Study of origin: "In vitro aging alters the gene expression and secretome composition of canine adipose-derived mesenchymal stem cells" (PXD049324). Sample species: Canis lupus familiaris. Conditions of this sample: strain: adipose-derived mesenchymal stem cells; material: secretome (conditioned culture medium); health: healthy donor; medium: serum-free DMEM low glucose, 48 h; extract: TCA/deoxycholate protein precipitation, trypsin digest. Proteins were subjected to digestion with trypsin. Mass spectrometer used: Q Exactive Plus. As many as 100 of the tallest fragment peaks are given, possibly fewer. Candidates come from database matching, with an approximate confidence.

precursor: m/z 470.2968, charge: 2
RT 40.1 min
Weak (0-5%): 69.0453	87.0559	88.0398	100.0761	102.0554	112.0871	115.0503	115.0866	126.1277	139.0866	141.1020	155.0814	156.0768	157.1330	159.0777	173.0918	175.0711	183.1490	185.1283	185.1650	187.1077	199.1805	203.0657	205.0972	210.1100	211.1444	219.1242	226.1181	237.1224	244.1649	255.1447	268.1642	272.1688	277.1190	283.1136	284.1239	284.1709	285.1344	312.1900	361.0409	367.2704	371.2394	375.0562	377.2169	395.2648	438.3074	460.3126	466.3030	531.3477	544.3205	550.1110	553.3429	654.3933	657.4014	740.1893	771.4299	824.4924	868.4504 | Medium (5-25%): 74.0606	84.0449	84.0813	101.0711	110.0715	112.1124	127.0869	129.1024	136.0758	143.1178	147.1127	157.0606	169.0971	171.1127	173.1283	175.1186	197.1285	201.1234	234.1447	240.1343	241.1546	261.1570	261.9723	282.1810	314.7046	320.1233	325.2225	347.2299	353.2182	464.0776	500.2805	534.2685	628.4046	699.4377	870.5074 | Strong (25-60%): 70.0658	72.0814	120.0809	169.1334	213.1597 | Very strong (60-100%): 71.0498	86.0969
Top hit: [+26.0157]-TIAPALISK, 0.70
What each peak is:
y1	147.1127
y2	234.1447
y3	347.2299
y4	460.3126
y5	531.3477
y6	628.4046
y6^2	314.7046
y7	699.4377
b2	241.1546
b3	312.1900
y1-H2O	129.1024
a1	100.0761
a2	213.1597
internal-APA	240.1343
internal-IAP	282.1810
internal-IAPA	353.2182
internal-PALI	395.2648
Imm-P	70.0658
Imm-T	74.0606
Imm-K-NH3	84.0813
Imm-L/I	86.0969